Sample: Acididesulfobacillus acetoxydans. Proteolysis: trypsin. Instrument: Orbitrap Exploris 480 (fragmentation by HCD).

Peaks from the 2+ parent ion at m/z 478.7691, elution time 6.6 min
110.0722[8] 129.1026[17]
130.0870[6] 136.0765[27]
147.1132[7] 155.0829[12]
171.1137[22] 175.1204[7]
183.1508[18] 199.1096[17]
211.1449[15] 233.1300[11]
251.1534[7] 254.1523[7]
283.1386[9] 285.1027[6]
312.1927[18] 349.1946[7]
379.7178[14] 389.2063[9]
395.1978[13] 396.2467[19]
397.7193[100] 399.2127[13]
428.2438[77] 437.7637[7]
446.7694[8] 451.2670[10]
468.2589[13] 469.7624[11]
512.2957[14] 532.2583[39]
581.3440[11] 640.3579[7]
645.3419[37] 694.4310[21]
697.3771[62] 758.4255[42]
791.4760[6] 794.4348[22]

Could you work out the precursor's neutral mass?
Neutral mass: 955.524 Da; formula: (m/z − 1.00728) × 2.

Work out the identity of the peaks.
110.0722 is immonium H | 129.1026 is y1-18 | 130.0870 is y1-17 | 147.1132 is y1 | 171.1137 is a2 | 183.1508 is internal-PL-28 | 199.1096 is b2 | 211.1449 is internal-PL | 251.1534 is internal-IH | 285.1027 is internal-HM(+15.99) | 312.1927 is b3 | 379.7178 is y6(2+) | 395.1978 is y3 | 396.2467 is y7-64(2+) | 428.2438 is y7(2+) | 446.7694 is precursor-64(2+) | 468.2589 is y4-64 | 469.7624 is precursor-18(2+) | 532.2583 is y4 | 581.3440 is y5-64 | 645.3419 is y5 | 694.4310 is y6-64 | 758.4255 is y6 | 791.4760 is y7-64

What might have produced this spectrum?
TPLIHM(+15.99)TK (prob. 99%)

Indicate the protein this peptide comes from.
7-cyano-7-deazaguanine synthase (queC, A0A8S0XY03), residues 166 to 173.

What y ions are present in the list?
y1, y3, y4, y5, y6 and y7.

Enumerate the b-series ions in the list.
b2 and b3.